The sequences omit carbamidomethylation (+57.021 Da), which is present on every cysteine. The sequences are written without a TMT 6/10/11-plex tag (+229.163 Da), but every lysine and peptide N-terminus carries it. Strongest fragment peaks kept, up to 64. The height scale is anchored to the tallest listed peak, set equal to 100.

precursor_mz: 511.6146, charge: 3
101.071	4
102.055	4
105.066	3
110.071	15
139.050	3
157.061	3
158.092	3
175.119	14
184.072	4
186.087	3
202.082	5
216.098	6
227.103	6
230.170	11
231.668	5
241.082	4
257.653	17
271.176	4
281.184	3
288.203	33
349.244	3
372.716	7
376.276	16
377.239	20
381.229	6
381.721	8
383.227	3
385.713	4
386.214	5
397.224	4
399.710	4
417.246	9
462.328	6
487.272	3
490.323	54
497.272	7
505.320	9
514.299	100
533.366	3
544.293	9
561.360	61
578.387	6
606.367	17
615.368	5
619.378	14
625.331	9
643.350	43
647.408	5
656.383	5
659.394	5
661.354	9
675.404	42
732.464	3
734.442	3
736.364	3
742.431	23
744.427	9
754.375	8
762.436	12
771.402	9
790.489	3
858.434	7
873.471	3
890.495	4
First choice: FIANSQEPEIR
Reliability: firm, 99%
Molecular formula: C65[13C]4H110N17[15N]O21; Precursor error: +1.4 ppm; Bonds covered: 10 of 10; Organism: Homo sapiens; Measured neutral mass: 1531.822 Da
Annotation:
ion	m/z
y_1	175.119
y_2	288.203
y_3	417.246
y_4	514.299
y_4++	257.653
y_6	771.402
y_7	858.434
b_1	377.239
b_2	490.323
b_3	561.360
b_4	675.404
b_5	762.436
b_6	890.495
y_1-NH3	158.092
y_2-NH3	271.176
y_4-NH3	497.272
y_5-H2O	625.331
y_6-NH3	754.375
b_5-H2O	744.427
b_6-NH3	873.471
a_1	349.244
a_2	462.328
a_3	533.366
a_4	647.408
a_5	734.442
internal NS-H2O	184.072
internal AN	186.087
internal NS	202.082
internal SQ	216.098
internal EP	227.103
imm(Q)	101.071
imm(E)	102.055
tag ion	230.170

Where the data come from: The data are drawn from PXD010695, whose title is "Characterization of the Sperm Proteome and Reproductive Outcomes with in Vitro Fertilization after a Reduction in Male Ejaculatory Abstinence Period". Organism(s): Homo sapiens. The digesting enzyme was trypsin. Spectra from Orbitrap Fusion, fragmentation method HCD.